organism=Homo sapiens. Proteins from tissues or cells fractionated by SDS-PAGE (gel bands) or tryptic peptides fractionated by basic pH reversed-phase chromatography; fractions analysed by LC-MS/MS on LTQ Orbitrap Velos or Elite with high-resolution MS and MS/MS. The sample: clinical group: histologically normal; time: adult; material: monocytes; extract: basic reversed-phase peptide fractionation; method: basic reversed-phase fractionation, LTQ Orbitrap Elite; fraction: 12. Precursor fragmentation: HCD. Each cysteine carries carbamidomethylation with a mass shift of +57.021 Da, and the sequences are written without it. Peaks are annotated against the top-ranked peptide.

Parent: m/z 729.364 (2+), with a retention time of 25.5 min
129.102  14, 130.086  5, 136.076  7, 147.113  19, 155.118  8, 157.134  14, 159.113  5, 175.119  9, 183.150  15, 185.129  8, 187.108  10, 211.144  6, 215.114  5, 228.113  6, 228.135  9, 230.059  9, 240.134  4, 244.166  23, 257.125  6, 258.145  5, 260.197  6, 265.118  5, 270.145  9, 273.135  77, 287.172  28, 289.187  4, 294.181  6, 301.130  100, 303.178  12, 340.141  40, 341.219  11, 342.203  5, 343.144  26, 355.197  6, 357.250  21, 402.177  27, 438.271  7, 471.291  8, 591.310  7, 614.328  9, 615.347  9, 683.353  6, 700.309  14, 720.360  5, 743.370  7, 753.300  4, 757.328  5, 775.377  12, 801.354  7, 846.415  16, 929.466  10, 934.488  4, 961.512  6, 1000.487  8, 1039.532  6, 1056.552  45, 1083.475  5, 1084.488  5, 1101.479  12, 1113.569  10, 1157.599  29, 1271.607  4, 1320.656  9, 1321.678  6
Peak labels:
ion	m/z
y1 +K	147.113
y2 +L	260.197
y3 +P	357.250
y4 +N	471.291
y6 +GS	615.347
y7 +C	775.377
y8 +A	846.415
y10 +PL	1056.552
y11 +T	1157.599
y12 +Y	1320.656
b2 +HY	301.130
b3 +T	402.177
b6 +PLA	683.353
b10	1101.479
y1-H2O	129.102
y1-NH3	130.086
y10-NH3	1039.532
b10-H2O	1083.475
a2	273.135
precursor-H2O++	720.360
LA-CO internal	157.134
PL-CO internal	183.150
LA internal	185.129
PL internal	211.144
YT internal	265.118
immonium Y	136.076
Sequence: HYTPLACGSNPLK
Chance of being right: 99%
Other candidates: none in contention
Mods: only the fixed ones; Chemical formula: C64H100N18O19S; Theoretical neutral mass: 1456.7133 Da; Share of listed intensity explained: 57%; Bond coverage: 10 of 12; Protein match: H/ACA ribonucleoprotein complex subunit DKC1 (DKC1, O60832); Neutral mass: 1456.713 Da